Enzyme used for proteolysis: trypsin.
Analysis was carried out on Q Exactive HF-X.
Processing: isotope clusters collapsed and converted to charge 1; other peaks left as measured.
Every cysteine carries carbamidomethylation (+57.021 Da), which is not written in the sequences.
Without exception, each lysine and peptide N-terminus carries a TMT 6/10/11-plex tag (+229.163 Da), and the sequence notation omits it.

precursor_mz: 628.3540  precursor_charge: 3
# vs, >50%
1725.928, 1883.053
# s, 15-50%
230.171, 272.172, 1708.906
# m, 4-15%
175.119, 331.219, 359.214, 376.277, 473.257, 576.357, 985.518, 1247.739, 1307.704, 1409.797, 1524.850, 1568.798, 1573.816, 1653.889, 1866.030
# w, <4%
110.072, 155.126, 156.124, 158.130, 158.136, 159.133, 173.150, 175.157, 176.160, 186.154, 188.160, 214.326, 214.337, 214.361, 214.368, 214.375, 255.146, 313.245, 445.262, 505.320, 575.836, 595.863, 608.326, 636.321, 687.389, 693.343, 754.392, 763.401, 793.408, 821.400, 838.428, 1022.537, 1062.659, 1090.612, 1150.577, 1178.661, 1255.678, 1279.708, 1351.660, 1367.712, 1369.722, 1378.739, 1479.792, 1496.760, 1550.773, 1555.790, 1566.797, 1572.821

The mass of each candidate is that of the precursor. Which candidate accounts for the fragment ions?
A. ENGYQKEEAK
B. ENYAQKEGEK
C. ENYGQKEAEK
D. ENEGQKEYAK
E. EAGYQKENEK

Choose C, ENYGQKEAEK. Matching b and y ions: 12 for A, 9 for B, 16 for C, 5 for D and 6 for E.

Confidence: 0.99
Fragment assignments: 376.277 is y1 | 505.320 is y2 | 576.357 is y3 | 1062.659 is y5 | 595.863 is y6(2+) | 1247.739 is y7 | 1524.850 is y9 | 359.214 is b1 | 473.257 is b2 | 636.321 is b3 | 693.343 is b4 | 821.400 is b5 | 1178.661 is b6 | 1307.704 is b7 | 1378.739 is b8 | 754.392 is b9(2+) | 687.389 is y4-H2O | 331.219 is a1 | 445.262 is a2 | 608.326 is a3 | 793.408 is a5 | 1279.708 is a7 | 1883.053 is parent | 230.171 is whole tag